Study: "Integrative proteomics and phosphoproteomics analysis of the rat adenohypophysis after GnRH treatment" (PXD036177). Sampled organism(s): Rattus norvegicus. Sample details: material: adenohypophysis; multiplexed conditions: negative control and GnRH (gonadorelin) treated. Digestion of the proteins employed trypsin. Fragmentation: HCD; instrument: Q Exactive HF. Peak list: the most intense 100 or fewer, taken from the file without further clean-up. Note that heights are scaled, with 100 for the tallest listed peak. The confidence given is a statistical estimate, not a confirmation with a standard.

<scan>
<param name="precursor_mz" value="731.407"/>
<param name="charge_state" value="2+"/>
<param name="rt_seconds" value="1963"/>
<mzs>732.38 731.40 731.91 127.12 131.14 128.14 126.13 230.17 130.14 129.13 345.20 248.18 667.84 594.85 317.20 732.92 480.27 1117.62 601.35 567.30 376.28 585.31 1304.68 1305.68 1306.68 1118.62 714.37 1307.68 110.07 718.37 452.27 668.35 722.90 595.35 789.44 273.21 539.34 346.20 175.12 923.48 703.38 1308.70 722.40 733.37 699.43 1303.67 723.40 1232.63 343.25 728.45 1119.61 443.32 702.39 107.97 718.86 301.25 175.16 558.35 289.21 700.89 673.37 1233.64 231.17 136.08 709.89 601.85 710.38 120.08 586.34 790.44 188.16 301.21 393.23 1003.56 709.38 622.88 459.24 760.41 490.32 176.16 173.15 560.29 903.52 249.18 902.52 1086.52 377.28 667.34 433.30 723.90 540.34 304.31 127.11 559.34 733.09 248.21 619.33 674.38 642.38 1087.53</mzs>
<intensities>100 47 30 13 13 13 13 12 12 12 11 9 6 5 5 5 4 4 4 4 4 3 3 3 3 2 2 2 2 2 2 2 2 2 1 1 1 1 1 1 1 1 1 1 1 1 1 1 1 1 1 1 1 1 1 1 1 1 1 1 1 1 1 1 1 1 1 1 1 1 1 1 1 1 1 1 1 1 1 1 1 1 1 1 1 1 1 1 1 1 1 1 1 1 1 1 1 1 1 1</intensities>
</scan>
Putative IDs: {"(tmt)-N(deam)NTLSYYK(tmt)": "near certain, 99%"}
Monoisotopic mass: 1460.7917 Da; Bond coverage: 7 of 7; Measured neutral mass: 1460.799 Da
Fragment annotation: 126.13 is tag reporter | 127.12 is tag reporter | 128.14 is tag reporter | 129.13 is tag reporter | 130.14 is tag reporter | 131.14 is tag reporter | 136.08 is Imm-Y | 230.17 is cleaved tag | 231.17 is cleaved tag isotope | 317.20 is a1 | 345.20 is b1 | 346.20 is b1 isotope | 376.28 is y1 | 377.28 is y1 isotope | 459.24 is b2 | 539.34 is y2 | 540.34 is y2 isotope | 560.29 is b3 | 673.37 is b4 | 674.38 is b4 isotope | 702.39 is y3 | 722.40 is precursor-H2O++ | 722.90 is precursor-NH3++ | 723.40 is precursor-NH3++ isotope | 731.40 is precursor++ | 731.91 is precursor++ isotope | 760.41 is b5 | 789.44 is y4 | 790.44 is y4 isotope | 902.52 is y5 | 903.52 is y5 isotope | 923.48 is b6 | 1003.56 is y6 | 1086.52 is b7 | 1117.62 is y7 | 1118.62 is y7 isotope